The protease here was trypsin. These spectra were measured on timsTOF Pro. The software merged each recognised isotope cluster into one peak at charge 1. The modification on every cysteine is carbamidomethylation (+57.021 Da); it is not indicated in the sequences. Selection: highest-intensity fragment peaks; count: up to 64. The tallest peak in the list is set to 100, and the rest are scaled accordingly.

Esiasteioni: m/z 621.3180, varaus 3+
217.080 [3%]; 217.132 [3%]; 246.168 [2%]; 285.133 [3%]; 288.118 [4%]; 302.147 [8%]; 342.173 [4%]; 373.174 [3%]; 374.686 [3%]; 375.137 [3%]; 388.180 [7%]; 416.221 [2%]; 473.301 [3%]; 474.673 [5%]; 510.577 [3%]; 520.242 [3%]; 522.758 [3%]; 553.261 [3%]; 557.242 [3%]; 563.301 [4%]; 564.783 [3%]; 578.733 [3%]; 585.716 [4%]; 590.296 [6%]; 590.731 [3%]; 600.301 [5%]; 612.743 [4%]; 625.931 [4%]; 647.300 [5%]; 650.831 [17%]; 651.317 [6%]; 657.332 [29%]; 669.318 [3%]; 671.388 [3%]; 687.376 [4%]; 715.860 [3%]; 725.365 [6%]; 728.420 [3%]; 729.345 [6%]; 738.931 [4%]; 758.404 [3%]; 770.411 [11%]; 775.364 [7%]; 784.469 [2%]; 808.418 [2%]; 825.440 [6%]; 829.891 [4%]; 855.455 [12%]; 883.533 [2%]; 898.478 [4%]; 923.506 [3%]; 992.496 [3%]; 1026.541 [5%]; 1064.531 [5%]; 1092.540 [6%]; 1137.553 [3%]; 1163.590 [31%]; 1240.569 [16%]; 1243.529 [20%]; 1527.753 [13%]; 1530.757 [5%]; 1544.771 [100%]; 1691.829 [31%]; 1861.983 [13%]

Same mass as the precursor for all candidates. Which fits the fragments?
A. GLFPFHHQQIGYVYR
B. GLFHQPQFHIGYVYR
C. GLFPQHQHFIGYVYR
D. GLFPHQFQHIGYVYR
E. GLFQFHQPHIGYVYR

A. Count of matched b and y ions: 9 for A, 6 for B, 6 for C, 5 for D and 5 for E.

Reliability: very high, 99%
Assignments:
1544.771  y12+
1691.829  y13+
1163.590  y9+
657.332  y5+
650.831  y10++
1527.753  y12-NH3+
770.411  y6+
775.364  internal PFHHQQ
1092.540  b9+
647.300  internal PFHHQ
1026.541  y8+
898.478  y7+
715.860  y11-NH3++
285.133  internal FH